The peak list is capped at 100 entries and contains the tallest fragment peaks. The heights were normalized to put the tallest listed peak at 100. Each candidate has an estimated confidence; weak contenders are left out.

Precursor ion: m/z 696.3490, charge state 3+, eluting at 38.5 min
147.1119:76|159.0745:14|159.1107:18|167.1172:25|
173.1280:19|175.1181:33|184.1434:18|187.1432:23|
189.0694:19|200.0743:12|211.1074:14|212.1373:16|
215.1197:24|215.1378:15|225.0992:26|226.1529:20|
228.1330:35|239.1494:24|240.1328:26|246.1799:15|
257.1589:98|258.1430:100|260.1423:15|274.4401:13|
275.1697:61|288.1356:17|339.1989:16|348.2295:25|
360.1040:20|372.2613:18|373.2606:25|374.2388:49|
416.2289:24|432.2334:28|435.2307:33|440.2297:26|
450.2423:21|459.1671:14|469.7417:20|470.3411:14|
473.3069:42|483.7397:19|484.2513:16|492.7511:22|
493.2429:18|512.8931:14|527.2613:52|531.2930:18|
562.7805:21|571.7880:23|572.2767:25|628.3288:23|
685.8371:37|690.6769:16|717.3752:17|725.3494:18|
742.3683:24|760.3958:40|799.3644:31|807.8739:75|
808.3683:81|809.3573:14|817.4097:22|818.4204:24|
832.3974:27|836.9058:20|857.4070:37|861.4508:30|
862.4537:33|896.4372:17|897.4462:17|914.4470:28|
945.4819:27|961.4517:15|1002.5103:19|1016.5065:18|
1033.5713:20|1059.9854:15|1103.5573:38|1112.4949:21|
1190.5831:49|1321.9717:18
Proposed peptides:
  KMGVSVASHSSALDEDVVQK - almost certain
Modified residues: none | Mass error: -5.4 ppm | Matched intensity: 59% | Bonds covered: 13 of 19 | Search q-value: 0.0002 | Organism: Nitrospira moscoviensis
Matched peaks:
147.11 y1
275.17 y2
374.24 y3
473.31 y4
717.38 y6
832.40 y7
945.48 y8
1016.51 y9
1103.56 y10
1190.58 y11
914.45 y18^2+
260.14 b2
416.23 b4
760.40 b8
897.45 b9
492.75 b10^2+
571.79 b12^2+
628.33 b13^2+
685.84 b14^2+
807.87 b16^2+
857.41 b17^2+
257.16 y2-H2O
258.14 y2-NH3
440.23 b9-H2O^2+
483.74 b10-H2O^2+
527.26 b11-H2O^2+
562.78 b12-H2O^2+
799.36 b16-NH3^2+
690.68 precursor-NH3^3+
159.07 internal AS
189.07 internal MG
225.10 internal SH
228.13 internal VQ
288.14 internal MGV
360.10 internal DED
459.17 internal DEDV
808.37 b16^2+ isotope

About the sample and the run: The sample is from Nitrospira moscoviensis. Recorded for this sample: run type: fraction series; strain: M-1; genome: NZ_CP011801.1; material: cells; medium: NOB mineral salts medium with nitrite; setting: membrane bioreactor, steady state; extract: soluble protein fraction, high pH reversed-phase fractionated; fraction: high pH fraction 3. Digestion of the proteins employed trypsin. Acquisition was done on Q Exactive.